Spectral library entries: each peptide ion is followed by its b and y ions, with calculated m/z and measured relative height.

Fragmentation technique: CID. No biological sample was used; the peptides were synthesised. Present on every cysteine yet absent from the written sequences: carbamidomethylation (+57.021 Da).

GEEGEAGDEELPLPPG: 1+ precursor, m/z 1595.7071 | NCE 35
480.282 2 y5
593.366 4 y6
851.451 2 y8
874.306 1 b9
1003.349 4 b10
1116.433 35 b11
1213.485 8 b12
1280.600 4 y13
1326.570 100 b13
1409.643 1 y14
1423.622 3 b14
1520.675 1 b15

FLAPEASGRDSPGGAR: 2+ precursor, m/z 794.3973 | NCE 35
261.160 4 b2
332.197 1 b3
360.199 3 y4
457.252 10 y5
480.236 2 y10(2+)
515.755 23 y11(2+)
544.284 86 y6
580.276 4 y12(2+)
629.329 18 b6
643.312 1 b13(2+)
659.311 7 y7
664.321 11 y14(2+)
720.863 2 y15(2+)
773.383 2 b8
872.433 1 y9
929.484 5 b9
959.465 1 y10
1030.502 1 y11
1044.511 100 b10
1131.543 6 b11
1256.598 2 y13
1413.676 7 b15

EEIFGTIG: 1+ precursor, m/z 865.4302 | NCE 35
372.177 5 b3
494.261 16 y5
519.245 5 b4
576.266 5 b5
607.345 6 y6
677.314 31 b6
790.398 100 b7

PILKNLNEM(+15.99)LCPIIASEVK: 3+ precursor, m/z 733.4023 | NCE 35
246.181 2 y2
324.228 4 b3
428.761 12 y8(2+)
452.323 3 b4
462.256 5 y4
508.776 7 y9(2+)
533.293 9 y5
535.289 11 b9(2+)
565.318 3 y10(2+)
566.366 2 b5
591.831 16 b10(2+)
638.836 5 y11(2+)
646.377 13 y6
671.846 38 b11(2+)
679.450 6 b6
703.357 5 y12(2+)
720.373 3 b12(2+)
759.461 4 y7
760.378 5 y13(2+)
776.915 3 b13(2+)
793.493 6 b7
833.457 6 b14(2+)
856.514 100 y8
868.976 2 b15(2+)
873.942 3 y15(2+)
912.492 2 b16(2+)
922.536 6 b8
937.989 5 y16(2+)
977.013 3 b17(2+)
994.531 38 y17(2+)
1016.544 30 y9
1026.547 4 b18(2+)
1051.073 6 y18(2+)
1069.571 5 b9
1129.629 10 y10
1182.655 7 b10
1276.664 2 y11
1342.686 7 b11